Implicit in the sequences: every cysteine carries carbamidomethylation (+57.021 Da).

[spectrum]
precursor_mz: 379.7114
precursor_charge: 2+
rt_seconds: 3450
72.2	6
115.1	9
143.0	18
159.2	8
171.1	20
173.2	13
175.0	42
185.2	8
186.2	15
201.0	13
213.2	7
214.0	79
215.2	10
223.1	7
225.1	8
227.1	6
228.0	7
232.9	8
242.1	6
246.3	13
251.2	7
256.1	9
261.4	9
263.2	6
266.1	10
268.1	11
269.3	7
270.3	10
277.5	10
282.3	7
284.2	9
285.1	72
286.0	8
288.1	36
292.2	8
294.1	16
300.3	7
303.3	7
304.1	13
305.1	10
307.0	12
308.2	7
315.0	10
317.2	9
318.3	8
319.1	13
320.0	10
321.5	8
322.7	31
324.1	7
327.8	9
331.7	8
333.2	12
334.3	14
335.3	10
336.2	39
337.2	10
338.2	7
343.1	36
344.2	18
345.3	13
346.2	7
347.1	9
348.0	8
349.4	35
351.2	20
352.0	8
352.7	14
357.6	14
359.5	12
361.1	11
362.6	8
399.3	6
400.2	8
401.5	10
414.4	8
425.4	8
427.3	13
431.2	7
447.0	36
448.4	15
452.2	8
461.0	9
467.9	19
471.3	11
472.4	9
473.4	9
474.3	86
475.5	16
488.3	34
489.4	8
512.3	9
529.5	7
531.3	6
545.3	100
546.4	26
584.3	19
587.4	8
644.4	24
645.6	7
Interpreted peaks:
ion	m/z
y1 +R	175.0
y2 +I	288.1
y4 +DA	474.3
y5 +A	545.3
y6 +V	644.4
y6++	322.7
b1 +[Carbamyl]-A	115.1
b2 +V	214.0
b3 +A	285.1
b4 +D	400.2
b6 +AI	584.3
a2	186.2
Imm-V	72.2
y4 13C	475.5
y5 13C	546.4
Possible peptides: {"[Carbamyl]-AVADAIR": "90%"}
PTMs: carbamylation on the N-terminus | Molecular formula: C31H55N11O11 | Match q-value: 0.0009 | Protein's organism: Homo sapiens | Observed mass: 757.408 Da

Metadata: Sample: Homo sapiens. The peptides result from digestion with trypsin. Tandem mass spectra were obtained on LTQ Orbitrap Elite by means of CID fragmentation. Fragment tolerance: 0.5 m/z.